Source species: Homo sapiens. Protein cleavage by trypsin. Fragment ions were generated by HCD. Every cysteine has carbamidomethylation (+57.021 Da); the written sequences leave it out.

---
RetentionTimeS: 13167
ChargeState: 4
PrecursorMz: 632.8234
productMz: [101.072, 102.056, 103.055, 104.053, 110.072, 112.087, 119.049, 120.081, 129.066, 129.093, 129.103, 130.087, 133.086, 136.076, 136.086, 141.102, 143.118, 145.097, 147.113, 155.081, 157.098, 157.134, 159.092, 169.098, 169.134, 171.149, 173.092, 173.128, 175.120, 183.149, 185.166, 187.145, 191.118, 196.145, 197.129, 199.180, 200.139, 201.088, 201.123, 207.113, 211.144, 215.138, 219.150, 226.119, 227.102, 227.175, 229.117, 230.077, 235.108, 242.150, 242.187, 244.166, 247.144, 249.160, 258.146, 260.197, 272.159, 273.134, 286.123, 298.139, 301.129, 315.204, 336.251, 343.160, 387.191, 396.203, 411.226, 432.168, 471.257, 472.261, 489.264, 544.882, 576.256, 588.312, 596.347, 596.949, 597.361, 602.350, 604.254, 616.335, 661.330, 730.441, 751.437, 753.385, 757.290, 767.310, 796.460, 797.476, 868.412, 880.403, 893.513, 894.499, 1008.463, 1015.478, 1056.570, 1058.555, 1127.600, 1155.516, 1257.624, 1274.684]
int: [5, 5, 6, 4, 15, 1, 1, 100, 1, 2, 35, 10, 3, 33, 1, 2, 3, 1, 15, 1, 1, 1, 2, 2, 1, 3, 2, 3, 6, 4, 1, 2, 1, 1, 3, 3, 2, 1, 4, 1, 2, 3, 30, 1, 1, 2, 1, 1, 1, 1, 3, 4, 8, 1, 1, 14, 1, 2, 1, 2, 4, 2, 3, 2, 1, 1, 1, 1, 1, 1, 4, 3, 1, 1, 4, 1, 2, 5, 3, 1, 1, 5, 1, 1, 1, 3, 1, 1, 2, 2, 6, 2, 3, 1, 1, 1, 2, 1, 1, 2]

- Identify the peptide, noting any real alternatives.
  FVATMYHYLQFAYYKLNDLK [99%]

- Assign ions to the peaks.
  {"147.113": "y1", "260.197": "y2", "489.264": "y4", "602.350": "y5", "730.441": "y6", "893.513": "y7", "1056.570": "y8", "1127.600": "y9", "1274.684": "y10", "247.144": "b2", "129.103": "y1-H2O", "130.087": "y1-NH3", "242.187": "y2-H2O", "471.257": "y4-H2O", "219.150": "a2", "145.097": "internal-AT-CO", "155.081": "internal-AT-H2O", "173.092": "internal-AT", "201.123": "internal-DL-CO", "207.113": "internal-AY-CO", "229.117": "internal-DL", "230.077": "internal-ND", "235.108": "internal-AY", "242.150": "internal-LQ", "272.159": "internal-VAT", "273.134": "internal-YH-CO", "301.129": "internal-YH", "343.160": "internal-LND", "432.168": "internal-MYH", "101.072": "imm Q", "104.053": "imm M", "110.072": "imm H", "120.081": "imm F", "136.076": "imm Y"}

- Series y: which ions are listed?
  y1, y2, y4, y5, y6, y7, y8, y9 and y10.